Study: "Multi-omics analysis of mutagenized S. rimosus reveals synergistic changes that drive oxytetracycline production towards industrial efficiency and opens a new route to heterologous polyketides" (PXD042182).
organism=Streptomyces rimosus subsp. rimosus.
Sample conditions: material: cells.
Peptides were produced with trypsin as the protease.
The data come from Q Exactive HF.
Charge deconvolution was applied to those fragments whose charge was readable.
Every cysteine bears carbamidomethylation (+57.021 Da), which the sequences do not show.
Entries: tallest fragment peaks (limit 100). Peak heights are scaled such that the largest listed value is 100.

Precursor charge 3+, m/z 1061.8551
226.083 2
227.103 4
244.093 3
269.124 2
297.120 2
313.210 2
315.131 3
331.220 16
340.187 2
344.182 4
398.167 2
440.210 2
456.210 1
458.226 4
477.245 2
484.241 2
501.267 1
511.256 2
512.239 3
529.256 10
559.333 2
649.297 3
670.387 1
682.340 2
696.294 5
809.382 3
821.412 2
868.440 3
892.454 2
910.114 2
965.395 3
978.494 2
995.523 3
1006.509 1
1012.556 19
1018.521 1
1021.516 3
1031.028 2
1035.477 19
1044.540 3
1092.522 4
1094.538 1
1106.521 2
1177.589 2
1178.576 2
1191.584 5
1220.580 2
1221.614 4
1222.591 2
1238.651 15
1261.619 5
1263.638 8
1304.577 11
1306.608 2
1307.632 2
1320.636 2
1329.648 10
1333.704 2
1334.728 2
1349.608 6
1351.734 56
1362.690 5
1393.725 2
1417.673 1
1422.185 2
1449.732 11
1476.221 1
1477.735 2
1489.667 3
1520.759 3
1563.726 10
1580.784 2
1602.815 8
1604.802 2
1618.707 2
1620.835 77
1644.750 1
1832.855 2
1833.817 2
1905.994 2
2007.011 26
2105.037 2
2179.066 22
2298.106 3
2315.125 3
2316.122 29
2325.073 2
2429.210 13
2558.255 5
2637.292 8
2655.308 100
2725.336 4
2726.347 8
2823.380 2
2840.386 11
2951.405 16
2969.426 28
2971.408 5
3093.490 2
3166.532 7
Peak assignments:
331.22 → y2 +RR
559.33 → y4 +LD
1012.56 → y8
1238.65 → y10 +PE
1351.73 → y11 +L
1620.84 → y14 +GPD
2007.01 → y18
2179.07 → y20 +GD
2316.12 → y21 +H
2429.21 → y22 +I
2558.26 → y23 +E
2655.31 → y24 +P
2726.35 → y25 +A
2840.39 → y26 +N
2969.43 → y27 +E
344.18 → b3 +TIE
458.23 → b4 +N
868.44 → b8
1563.73 → b15
313.21 → y2-H2O
995.52 → y8-NH3
1221.61 → y10-NH3
1449.73 → y12-NH3
1602.82 → y14-H2O
2105.04 → y19-NH3
2298.11 → y21-H2O
2637.29 → y24-H2O
2823.38 → y26-NH3
2951.41 → y27-H2O
1476.22 → y27-H2O^2
440.21 → b4-H2O
511.26 → b5-H2O
512.24 → b5-NH3
226.08 → int. EN-H2O
227.10 → int. PE
244.09 → int. EN
297.12 → int. ENA-H2O
315.13 → int. ENA
340.19 → int. PEI
477.25 → int. PEIH
649.30 → int. PEIHGD
682.34 → int. PNIELD
Top candidate: TIENAPEIHGDTGLDGPDLPEPNIELDRR
Reliability: near certain
PTMs: none | Chemical formula: C135H215N39O50 | Explained intensity: 74% | Backbone bonds with an ion: 15 of 28 | From protein: Pyrimidine-specific ribonucleoside hydrolase RihB (rihB, A0ABY3ZC88) | Position in protein: 74-102 | Precursor neutral mass: 3182.543 Da